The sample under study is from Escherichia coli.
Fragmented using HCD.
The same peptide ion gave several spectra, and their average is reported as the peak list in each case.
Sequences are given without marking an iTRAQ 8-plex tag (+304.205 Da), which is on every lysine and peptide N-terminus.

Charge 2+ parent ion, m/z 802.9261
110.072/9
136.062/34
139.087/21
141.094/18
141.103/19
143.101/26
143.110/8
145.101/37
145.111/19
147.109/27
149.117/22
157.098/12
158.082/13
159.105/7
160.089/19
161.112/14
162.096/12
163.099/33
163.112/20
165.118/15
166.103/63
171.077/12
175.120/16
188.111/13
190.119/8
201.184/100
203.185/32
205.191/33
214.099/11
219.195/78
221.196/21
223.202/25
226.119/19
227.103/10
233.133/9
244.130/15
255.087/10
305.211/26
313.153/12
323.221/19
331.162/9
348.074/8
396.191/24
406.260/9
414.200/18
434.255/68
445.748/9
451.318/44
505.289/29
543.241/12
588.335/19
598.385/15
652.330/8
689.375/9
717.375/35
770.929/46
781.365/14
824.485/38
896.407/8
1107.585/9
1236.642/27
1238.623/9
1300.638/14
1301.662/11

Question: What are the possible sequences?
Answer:
1. EAM(ox)EPEFK - secure, 99%

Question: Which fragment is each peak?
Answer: y1 (451.318); y2 (598.385); y4 (824.485); b1 (434.255); b2 (505.289); b3 (652.330); b4 (781.365); y7-CH4SO (1107.585); b3-CH4SO (588.335); b4-CH4SO (717.375); a1 (406.260); p-CH4SO^2+ (770.929); intact tag (305.211)

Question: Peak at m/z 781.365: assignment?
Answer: The signal at m/z 781.365 is annotated b4: the first 4 residues (EAME), charge 1+.

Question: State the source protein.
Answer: Serine hydroxymethyltransferase (glyA, P0A825), residues 278 to 285.

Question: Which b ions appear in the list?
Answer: b1, b2, b3 and b4.